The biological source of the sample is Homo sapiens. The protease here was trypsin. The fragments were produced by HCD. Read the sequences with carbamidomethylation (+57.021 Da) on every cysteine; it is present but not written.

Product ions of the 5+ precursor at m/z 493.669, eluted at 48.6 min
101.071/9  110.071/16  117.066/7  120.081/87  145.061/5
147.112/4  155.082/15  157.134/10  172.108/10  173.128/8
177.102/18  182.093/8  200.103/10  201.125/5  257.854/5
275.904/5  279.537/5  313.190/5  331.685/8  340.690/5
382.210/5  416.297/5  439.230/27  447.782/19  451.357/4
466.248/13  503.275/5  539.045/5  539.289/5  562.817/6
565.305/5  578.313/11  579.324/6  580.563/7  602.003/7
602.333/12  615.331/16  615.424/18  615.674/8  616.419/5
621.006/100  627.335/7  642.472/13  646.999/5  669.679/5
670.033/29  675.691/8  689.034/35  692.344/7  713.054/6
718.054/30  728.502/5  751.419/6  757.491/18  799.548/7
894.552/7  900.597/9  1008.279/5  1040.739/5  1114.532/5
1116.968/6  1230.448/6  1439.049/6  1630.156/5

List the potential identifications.
* QALSGFGYRLSDQFHDILIRK [0.99]

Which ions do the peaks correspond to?
y1 147.112
y3 416.297
y5 642.472
y6 757.491
y7 894.552
y7^2 447.782
y14^3 602.003
y15^3 621.006
y16^3 670.033
y17^3 689.034
y18^3 718.054
b2 200.103
b3 313.190
b2-H2O 182.093
b4-H2O 382.210
b5-H2O 439.230
a1 101.071
a2 172.108
SG-CO internal 117.066
SG internal 145.061
LS-CO internal 173.128
LS internal 201.125
H immonium 110.071
F immonium 120.081
y14^3 13C 602.333

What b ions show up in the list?
b2 and b3.

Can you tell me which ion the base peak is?
m/z 621.006 corresponds to y15^3, i.e. the last 15 residues (GYRLSDQFHDILIRK), charge 3+.

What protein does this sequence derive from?
Programmed cell death protein 6 (PDCD6, O75340), residues 117 to 137.

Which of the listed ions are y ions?
y1, y3, y5, y6, y7, y14, y15, y16, y17 and y18.